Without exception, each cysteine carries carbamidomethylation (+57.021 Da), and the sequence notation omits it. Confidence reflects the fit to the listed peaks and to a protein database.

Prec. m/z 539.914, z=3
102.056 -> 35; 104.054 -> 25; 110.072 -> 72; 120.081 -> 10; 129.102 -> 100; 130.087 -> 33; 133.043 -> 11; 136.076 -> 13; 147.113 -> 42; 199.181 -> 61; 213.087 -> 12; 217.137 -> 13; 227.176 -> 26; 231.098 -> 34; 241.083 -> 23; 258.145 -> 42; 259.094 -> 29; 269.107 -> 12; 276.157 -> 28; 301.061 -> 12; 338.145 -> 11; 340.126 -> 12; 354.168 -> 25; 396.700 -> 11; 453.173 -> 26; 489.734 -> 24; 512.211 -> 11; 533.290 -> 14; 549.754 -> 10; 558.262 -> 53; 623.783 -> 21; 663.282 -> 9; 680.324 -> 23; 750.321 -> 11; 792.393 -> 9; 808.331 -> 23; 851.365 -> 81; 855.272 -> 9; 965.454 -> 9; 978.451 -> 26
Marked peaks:
147.113	y1 +K
276.157	y2 +E
533.290	y4 +KE
792.393	y6 +CV
396.700	y6++
978.451	y8 +GE
489.734	y8++
558.262	y9++ +H
623.783	y10++ +M
680.324	y11++ +L
259.094	b2 +EE
129.102	y1-H2O
130.087	y1-NH3
258.145	y2-H2O
549.754	y9-NH3++
241.083	b2-H2O
354.168	b3-H2O
808.331	b7-H2O
663.282	b11-NH3++
102.056	a1
231.098	a2
269.107	internal-MH
104.054	immonium M
110.072	immonium H
133.043	immonium C(cam)
Rank 1: EELMHGECVKEEK
Estimated confidence: high, 99%
Alternative assignments: none in contention
PTMs: only the fixed ones | Explained intensity: 70% | From protein: Box C/D snoRNA protein 1 (ZNHIT6, Q9NWK9) | Taxon: Homo sapiens | Observed mass: 1616.720 Da

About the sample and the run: The sample under study is from Homo sapiens. The sample: material: cell line. The protein sample was treated with trypsin for digestion. Peptide fragmentation: HCD.